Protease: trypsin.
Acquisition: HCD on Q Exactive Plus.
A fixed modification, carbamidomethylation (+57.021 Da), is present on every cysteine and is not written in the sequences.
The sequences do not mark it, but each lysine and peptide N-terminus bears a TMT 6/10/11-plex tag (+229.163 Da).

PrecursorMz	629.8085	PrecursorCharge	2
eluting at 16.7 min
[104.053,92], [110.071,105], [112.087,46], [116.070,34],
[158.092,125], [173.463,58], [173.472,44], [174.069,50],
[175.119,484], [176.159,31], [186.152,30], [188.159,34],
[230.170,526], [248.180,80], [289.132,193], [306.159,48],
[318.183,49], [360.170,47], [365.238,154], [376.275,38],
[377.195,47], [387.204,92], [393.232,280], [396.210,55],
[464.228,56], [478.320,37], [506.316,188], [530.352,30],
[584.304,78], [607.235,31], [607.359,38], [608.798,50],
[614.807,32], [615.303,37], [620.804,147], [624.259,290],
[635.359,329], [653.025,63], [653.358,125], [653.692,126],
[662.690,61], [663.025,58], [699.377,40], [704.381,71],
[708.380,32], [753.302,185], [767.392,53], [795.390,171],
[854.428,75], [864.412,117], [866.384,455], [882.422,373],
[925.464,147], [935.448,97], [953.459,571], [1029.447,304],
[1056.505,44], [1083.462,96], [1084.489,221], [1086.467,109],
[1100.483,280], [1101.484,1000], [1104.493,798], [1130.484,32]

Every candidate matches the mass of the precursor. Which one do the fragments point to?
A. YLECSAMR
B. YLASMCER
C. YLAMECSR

Answer: A
In terms of matched b and y ions, the counts are 14 for A, 6 for B and 6 for C.

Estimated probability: 99%
Peak annotations: {"y1 +R": 175.119, "y2 +M": 306.159, "y3 +A": 377.195, "y4 +S": 464.228, "y5 +C": 624.259, "y6 +E": 753.302, "y7 +L": 866.384, "b1 +Y": 393.232, "b2 +L": 506.316, "b3 +E": 635.359, "b4 +C": 795.390, "b5 +S": 882.422, "b6 +A": 953.459, "b7 +M": 1084.489, "y1-NH3": 158.092, "y2-NH3": 289.132, "y3-NH3": 360.170, "y5-NH3": 607.235, "b5-H2O": 864.412, "b6-H2O": 935.448, "a1": 365.238, "a2": 478.320, "a3": 607.359, "a4": 767.392, "a5": 854.428, "a6": 925.464, "a7": 1056.505, "precursor-H2O++": 620.804, "imm. M": 104.053, "imm. R-NH3": 112.087, "intact tag": 230.170}